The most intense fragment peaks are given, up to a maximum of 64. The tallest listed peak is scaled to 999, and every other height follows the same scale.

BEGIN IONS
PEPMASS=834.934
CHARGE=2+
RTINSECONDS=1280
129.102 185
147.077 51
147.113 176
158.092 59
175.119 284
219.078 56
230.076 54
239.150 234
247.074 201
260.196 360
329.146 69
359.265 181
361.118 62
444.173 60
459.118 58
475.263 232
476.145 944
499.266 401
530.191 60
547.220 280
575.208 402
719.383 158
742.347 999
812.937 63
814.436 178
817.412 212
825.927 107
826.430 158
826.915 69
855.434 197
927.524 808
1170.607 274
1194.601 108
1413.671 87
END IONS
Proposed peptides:
1. VRQDAGDLPLETQAR, strong, 90%
Calculated mass: 1667.8591 Da; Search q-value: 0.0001; Organism: Myxococcus xanthus; Order taken from the database: V1-R2, Q3-D4, A5-D7, P9-E11, T12-A14
Assigned peaks: y1 +R (175.119), y4 +TQA (475.263), y7 +PLE (814.436), y8 +L (927.524), y11 +AGD (1170.607), y13 +QD (1413.671), b4 (499.266), b7 +AGD (742.347), b8 +L (855.434), b11 +PLE (1194.601), y1-NH3 (158.092), b2-NH3 (239.150), prec-H2O^2 (825.927), prec-NH3^2 (826.430)

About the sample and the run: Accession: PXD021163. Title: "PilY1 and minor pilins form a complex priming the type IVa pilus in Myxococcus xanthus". Taxonomy: Myxococcus xanthus DK 1622. The sample was digested using trypsin. Data were collected on Q Exactive.